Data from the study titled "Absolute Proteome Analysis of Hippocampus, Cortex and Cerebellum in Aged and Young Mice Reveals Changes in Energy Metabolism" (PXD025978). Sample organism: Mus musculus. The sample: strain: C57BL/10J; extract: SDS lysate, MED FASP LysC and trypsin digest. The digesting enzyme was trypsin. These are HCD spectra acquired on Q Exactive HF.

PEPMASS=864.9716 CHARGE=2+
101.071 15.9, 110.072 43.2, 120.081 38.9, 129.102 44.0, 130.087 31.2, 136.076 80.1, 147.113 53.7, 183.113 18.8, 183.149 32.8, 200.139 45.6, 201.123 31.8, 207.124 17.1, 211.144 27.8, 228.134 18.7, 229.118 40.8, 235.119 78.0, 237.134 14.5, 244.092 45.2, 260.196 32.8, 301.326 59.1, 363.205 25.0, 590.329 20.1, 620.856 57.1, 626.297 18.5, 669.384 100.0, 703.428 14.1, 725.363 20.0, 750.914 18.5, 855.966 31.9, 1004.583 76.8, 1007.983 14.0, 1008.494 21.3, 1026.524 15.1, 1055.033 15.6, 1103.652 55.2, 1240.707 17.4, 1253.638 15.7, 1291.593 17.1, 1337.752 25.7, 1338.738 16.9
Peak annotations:
m/z 147.113: y1+
m/z 260.196: y2+
m/z 363.205: y3+
m/z 590.329: y5+
m/z 703.428: y6+
m/z 1004.583: y9+
m/z 1103.652: y10+
m/z 1240.707: y11+
m/z 620.856: y11++
m/z 1337.752: y12+
m/z 669.384: y12++
m/z 750.914: y13++
m/z 229.118: b2+
m/z 626.297: b5+
m/z 725.363: b6+
m/z 1026.524: b9+
m/z 1253.638: b11+
m/z 129.102: y1-H2O+
m/z 130.087: y1-NH3+
m/z 201.123: a2+
m/z 855.966: precursor-H2O++
m/z 200.139: IN-CO internal
m/z 207.124: PH-CO internal
m/z 228.134: IN internal
m/z 235.119: PH internal
m/z 237.134: HV internal
m/z 110.072: imm. H
m/z 136.076: imm. Y
Suggested sequence: EVYPHVSTIINICLK
Certainty: 99%
Molecular formula: C79H129N19O22S
Mass error: +0.4 ppm
Bond coverage: 11 of 14
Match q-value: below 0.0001
Protein: Cullin-associated NEDD8-dissociated protein 1 (Cand1, Q6ZQ38)
Protein positions: 289-303
Taxon: Mus musculus
Observed mass: 1727.929 Da